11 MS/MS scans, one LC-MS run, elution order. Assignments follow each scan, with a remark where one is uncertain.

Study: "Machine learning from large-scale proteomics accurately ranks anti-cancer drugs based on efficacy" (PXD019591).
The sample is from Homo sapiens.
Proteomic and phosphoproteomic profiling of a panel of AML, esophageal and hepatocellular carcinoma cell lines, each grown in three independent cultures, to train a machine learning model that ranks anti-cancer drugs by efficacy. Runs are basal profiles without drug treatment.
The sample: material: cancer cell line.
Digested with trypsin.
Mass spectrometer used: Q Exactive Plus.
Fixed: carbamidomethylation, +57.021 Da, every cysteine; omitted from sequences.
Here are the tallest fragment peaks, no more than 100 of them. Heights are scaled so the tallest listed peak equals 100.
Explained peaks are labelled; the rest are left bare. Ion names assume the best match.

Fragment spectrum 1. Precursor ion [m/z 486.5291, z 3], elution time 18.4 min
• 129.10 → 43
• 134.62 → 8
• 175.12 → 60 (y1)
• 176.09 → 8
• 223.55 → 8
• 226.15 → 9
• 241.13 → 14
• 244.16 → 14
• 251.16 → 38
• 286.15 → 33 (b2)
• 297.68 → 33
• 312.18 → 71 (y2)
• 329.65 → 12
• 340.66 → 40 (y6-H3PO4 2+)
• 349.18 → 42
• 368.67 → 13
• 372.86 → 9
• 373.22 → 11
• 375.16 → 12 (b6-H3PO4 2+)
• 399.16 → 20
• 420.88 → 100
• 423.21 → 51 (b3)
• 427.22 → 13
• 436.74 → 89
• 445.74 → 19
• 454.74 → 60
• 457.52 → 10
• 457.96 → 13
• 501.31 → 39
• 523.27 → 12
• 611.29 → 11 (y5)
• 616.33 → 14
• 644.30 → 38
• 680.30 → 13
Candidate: ERHPCS[Phospho]PSDHR (0.98)
Molecular formula: C54H85N22O22PS | Intensity explained: 28%

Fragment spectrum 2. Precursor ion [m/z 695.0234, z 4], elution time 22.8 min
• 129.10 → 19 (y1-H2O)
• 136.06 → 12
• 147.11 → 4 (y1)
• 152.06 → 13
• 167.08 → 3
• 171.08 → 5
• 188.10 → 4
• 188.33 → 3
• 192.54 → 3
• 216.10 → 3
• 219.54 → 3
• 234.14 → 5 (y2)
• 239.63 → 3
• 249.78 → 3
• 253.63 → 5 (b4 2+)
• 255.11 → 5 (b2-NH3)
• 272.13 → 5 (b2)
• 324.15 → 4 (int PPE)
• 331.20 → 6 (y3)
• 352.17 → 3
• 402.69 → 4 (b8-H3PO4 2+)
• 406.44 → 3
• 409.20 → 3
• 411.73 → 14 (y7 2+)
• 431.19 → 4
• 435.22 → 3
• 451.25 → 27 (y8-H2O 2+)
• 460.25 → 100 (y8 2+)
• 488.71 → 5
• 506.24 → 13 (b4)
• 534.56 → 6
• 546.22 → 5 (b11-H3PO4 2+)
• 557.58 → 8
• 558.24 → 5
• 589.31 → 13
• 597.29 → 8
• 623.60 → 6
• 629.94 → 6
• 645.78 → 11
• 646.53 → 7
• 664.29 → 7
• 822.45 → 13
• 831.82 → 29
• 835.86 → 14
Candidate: DRPHAS[Phospho]GTDGDES[Phospho]EEDPPEHKPSK (0.65) / DRPHASGT[Phospho]DGDES[Phospho]EEDPPEHKPSK (0.20)

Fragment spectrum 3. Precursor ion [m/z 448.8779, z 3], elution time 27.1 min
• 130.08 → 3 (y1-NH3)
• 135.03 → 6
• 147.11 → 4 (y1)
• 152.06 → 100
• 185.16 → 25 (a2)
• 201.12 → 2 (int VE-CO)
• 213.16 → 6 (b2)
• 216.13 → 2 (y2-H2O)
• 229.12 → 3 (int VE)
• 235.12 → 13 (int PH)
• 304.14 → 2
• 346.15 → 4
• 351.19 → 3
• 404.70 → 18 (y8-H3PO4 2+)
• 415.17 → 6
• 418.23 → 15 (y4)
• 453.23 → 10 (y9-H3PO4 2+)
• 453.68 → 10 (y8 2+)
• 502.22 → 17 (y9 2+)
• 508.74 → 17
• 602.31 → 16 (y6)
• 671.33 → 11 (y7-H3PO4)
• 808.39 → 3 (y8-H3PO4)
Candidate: LVEPHS[Phospho]PSPSSK (0.98)
Molecular formula: C55H90N15O22P | Intensity explained: 54%

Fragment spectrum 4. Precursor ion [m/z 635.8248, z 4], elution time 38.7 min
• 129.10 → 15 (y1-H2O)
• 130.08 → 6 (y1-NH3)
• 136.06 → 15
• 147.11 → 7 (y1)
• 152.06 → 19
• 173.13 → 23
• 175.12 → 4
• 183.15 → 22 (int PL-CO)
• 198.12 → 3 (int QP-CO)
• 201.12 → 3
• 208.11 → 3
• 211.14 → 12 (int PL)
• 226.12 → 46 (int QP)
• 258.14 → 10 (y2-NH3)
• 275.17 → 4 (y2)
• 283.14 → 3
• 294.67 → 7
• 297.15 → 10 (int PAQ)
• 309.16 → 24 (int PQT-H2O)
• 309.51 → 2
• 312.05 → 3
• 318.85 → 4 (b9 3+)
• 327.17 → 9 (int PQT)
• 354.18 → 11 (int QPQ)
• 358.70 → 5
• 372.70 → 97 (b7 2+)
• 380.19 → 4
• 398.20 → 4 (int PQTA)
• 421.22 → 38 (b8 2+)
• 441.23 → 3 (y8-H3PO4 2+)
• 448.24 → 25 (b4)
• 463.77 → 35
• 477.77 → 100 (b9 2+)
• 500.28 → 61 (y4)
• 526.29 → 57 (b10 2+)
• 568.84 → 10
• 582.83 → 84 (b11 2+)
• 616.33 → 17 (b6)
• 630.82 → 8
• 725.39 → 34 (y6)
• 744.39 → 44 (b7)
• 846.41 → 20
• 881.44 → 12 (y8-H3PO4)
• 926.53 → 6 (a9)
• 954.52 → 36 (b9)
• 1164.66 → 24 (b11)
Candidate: RPGHPAQPLPLPQTASS[Phospho]PQPQQK (0.80) / RPGHPAQPLPLPQTAS[Phospho]SPQPQQK (0.15)

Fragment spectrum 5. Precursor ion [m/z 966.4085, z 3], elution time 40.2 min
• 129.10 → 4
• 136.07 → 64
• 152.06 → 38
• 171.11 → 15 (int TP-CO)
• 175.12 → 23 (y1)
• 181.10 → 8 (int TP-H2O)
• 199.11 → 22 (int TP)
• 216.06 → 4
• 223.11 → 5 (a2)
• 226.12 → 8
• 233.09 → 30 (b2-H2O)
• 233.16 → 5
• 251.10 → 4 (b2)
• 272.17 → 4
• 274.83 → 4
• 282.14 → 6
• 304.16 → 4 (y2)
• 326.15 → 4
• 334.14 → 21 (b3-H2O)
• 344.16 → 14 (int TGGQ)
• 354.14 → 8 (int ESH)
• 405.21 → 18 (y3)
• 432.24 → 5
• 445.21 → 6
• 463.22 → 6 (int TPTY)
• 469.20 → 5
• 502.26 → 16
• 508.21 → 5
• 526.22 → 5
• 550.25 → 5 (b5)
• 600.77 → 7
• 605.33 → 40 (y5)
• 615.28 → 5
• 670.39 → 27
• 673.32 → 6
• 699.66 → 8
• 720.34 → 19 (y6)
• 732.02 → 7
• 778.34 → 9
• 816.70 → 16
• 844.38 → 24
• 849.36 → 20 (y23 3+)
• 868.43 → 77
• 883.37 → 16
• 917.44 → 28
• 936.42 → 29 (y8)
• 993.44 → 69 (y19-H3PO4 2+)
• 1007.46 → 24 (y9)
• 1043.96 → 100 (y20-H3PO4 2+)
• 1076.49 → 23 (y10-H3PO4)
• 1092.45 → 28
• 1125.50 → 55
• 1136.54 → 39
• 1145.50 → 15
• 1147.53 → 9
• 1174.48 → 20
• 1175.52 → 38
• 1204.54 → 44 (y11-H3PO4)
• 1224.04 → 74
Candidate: YSTPTYTGGQSESHVQS[Phospho]ASEDTVTER (0.99)
Molecular formula: C116H178N33O52P | Intensity explained: 44%

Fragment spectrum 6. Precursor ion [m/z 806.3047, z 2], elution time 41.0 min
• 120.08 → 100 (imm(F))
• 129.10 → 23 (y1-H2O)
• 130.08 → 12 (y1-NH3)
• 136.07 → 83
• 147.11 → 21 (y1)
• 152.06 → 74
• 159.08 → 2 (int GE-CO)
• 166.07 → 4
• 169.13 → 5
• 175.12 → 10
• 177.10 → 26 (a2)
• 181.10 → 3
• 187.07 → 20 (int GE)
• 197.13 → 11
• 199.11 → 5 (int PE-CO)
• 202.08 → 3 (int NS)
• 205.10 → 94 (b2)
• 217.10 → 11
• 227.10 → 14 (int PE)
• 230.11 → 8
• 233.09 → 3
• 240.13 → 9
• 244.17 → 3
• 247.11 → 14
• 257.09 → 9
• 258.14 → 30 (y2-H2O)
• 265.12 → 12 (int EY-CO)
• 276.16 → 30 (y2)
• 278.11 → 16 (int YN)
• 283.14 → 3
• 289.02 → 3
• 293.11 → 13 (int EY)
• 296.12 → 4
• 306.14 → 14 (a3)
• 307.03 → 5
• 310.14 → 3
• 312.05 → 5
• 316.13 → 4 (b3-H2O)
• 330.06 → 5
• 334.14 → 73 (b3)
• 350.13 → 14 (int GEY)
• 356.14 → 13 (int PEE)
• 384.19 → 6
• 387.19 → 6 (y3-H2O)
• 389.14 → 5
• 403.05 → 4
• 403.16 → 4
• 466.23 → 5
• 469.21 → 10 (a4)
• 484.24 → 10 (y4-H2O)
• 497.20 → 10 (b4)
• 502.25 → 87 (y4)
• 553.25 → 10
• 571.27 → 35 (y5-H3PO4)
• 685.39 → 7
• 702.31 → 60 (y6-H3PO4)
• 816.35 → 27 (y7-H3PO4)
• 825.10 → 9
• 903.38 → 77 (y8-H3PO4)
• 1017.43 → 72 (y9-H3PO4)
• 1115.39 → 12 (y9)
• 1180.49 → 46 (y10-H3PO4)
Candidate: FGEYNSNMS[Phospho]PEEK (0.99)
Molecular formula: C65H95N16O28PS | Intensity explained: 75%

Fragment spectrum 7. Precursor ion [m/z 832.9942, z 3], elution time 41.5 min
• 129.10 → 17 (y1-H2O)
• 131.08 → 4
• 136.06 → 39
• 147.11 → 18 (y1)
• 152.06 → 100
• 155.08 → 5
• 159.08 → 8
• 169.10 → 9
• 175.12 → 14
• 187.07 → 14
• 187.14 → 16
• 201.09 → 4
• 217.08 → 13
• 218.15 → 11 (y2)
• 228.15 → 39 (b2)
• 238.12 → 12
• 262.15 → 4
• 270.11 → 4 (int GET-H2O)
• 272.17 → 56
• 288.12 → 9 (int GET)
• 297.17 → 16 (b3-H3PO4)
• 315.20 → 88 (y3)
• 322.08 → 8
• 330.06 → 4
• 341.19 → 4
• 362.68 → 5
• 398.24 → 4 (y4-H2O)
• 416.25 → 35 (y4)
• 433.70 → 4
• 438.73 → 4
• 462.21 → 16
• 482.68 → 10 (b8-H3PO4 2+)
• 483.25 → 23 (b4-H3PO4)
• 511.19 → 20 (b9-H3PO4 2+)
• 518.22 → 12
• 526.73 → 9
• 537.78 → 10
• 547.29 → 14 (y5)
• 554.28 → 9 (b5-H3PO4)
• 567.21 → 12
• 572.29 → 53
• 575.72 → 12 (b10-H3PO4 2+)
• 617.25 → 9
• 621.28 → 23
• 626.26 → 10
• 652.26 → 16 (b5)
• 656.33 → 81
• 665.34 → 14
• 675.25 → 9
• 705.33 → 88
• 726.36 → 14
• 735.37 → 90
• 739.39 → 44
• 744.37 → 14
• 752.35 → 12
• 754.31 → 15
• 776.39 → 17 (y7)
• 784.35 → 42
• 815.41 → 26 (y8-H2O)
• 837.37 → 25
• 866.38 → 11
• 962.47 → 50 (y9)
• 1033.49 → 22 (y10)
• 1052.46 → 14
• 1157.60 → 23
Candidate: RAS[Phospho]WAS[Phospho]ENGETDAEGTQMTPAK (0.99)
Molecular formula: C95H151N29O44P2S | Intensity explained: 32%

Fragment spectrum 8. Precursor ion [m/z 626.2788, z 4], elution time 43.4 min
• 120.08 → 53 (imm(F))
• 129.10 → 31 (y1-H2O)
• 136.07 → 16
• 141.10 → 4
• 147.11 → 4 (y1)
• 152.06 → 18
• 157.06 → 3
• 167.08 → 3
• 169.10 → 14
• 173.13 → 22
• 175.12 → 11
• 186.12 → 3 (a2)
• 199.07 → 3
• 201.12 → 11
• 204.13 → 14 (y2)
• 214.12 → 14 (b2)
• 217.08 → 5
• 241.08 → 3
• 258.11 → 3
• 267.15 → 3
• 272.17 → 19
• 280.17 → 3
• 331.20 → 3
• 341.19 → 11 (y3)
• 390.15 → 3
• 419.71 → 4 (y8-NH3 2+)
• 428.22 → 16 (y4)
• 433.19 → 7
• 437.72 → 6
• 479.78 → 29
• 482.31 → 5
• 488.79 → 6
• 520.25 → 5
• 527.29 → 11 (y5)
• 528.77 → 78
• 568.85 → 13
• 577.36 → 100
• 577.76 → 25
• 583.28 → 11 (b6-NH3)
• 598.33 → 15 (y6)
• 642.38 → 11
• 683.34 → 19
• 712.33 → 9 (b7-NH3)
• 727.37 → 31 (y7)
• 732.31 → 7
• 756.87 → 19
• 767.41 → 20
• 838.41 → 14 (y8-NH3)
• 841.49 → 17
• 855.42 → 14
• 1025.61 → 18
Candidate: VNSNGKES[Phospho]PGSSEFFQEAVSHGK (0.60) / VNSNGKESPGS[Phospho]SEFFQEAVSHGK (0.10) / VNSNGKESPGSS[Phospho]EFFQEAVSHGK (0.10) / VNS[Phospho]NGKESPGSSEFFQEAVSHGK (0.05)

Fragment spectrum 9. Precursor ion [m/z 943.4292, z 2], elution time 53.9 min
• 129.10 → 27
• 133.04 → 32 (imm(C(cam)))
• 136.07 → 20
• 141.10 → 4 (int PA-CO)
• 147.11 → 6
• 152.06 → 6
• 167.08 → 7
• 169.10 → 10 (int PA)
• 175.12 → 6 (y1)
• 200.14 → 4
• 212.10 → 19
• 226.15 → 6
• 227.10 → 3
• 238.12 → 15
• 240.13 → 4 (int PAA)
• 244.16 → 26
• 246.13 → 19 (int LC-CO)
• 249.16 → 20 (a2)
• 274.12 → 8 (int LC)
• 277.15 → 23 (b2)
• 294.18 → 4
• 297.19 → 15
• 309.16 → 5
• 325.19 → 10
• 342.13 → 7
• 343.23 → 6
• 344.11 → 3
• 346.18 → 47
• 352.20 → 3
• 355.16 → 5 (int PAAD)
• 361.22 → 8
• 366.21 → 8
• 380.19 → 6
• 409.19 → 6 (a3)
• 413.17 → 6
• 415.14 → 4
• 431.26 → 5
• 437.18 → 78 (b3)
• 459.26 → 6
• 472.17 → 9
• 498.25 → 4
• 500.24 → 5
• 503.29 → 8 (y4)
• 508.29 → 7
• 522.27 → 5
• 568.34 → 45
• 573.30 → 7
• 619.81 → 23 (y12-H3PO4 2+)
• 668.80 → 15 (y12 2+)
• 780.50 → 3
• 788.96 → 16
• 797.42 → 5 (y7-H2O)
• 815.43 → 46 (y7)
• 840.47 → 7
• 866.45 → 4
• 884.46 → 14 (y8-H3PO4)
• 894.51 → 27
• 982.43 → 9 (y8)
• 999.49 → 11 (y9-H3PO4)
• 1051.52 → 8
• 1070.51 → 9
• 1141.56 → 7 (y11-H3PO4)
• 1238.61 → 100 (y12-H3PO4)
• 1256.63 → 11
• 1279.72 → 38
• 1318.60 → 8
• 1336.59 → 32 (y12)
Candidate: YLCIPAADS[Phospho]PSQNLTR (0.99)
Molecular formula: C77H125N22O29PS | Intensity explained: 49%

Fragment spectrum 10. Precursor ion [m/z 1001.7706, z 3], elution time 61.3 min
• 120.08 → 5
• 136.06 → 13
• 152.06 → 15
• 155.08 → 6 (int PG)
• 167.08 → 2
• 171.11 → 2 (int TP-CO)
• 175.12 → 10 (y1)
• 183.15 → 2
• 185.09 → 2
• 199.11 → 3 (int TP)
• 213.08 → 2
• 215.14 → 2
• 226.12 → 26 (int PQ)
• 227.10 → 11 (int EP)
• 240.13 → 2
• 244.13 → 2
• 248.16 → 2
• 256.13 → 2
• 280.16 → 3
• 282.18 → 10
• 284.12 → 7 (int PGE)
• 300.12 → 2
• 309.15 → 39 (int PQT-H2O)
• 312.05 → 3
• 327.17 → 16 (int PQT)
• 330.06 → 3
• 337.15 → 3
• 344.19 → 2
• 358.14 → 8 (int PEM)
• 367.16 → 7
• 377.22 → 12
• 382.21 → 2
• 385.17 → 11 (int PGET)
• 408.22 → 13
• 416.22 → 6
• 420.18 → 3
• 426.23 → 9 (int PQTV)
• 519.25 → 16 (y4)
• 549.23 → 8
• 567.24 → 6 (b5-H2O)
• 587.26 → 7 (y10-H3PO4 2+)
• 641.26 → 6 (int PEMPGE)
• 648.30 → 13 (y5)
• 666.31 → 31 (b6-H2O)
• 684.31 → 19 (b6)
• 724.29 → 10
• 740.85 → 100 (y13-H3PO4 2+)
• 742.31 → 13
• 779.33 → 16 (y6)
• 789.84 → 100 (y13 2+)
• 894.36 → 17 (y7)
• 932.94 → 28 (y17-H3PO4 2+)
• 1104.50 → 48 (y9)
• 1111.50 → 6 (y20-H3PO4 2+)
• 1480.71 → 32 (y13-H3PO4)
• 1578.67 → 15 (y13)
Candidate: EEPQTVPEMPGETPPLS[Phospho]PIDMESQER (0.90)
Molecular formula: C123H196N31O50PS2 | Intensity explained: 80%

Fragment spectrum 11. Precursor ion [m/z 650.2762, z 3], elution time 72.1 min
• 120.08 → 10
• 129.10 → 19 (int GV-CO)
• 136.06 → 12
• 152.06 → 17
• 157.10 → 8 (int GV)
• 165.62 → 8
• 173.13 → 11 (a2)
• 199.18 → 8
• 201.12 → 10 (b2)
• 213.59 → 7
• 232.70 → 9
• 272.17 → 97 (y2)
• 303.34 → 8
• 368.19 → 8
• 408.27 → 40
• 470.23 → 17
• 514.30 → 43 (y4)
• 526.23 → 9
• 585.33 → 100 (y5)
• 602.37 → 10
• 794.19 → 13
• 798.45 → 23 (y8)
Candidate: SLS[Phospho]CLS[Phospho]DLDGGVALEPR (0.60) / S[Phospho]LSCLS[Phospho]DLDGGVALEPR (0.15) / S[Phospho]LS[Phospho]CLSDLDGGVALEPR (0.15)